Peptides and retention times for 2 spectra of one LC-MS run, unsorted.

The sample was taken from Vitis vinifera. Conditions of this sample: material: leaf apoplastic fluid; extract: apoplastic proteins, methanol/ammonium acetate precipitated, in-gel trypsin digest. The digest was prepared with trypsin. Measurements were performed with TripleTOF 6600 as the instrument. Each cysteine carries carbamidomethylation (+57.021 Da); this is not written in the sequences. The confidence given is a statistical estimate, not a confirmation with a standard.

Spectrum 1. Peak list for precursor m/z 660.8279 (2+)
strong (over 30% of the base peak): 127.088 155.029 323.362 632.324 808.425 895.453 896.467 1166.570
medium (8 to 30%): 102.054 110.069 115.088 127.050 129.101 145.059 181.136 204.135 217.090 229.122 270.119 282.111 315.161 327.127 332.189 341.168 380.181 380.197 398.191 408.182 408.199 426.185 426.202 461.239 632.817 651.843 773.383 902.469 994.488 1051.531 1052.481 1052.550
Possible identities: {"GPN(+0.98)GVSFTVEQGK": 0.99}
Annotated peaks: 895.45 [y8], 632.32 [y12 2+], 1166.57 [y11], 127.09 [a2], 896.47 [y8 isotope], 808.43 [y7], 327.13 [b4], 632.82 [y12 2+ isotope], 651.84 [prec-H2O 2+], 332.19 [y3], 129.10 [y1-H2O], 315.16 [y3-NH3], 461.24 [y4], 994.49 [y9], 1051.53 [y10], 102.05 [imm. E], 204.14 [y2], 229.12 [VE internal], 408.18 [b5-H2O], 426.20 [b5]
Elution time: 30.0 minutes

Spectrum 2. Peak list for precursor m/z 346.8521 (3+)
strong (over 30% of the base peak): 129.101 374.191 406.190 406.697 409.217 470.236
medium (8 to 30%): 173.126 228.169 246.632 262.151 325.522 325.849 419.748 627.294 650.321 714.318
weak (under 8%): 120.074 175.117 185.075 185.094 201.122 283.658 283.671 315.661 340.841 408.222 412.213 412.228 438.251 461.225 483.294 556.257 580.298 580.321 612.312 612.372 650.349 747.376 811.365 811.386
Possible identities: {"VKPSAM(+15.99)FSR": 0.99}
Annotated peaks: 406.19 [y7 2+], 470.24 [y8 2+], 409.22 [y3], 374.19 [y7-CH4SO 2+], 406.70 [y7 2+ isotope], 262.15 [y2], 325.52 [prec-CH4SO 3+], 228.17 [b2], 714.32 [y6], 650.32 [y6-CH4SO], 627.29 [y5], 612.31 [b6-H2O], 811.39 [y7], 315.66 [b6 2+], 483.29 [b5], 556.26 [y4], 175.12 [y1], 185.09 [PS internal], 340.84 [prec-H2O 3+], 747.38 [y7-CH4SO], 461.23 [y8-H2O 2+]
Elution time: 16.1 minutes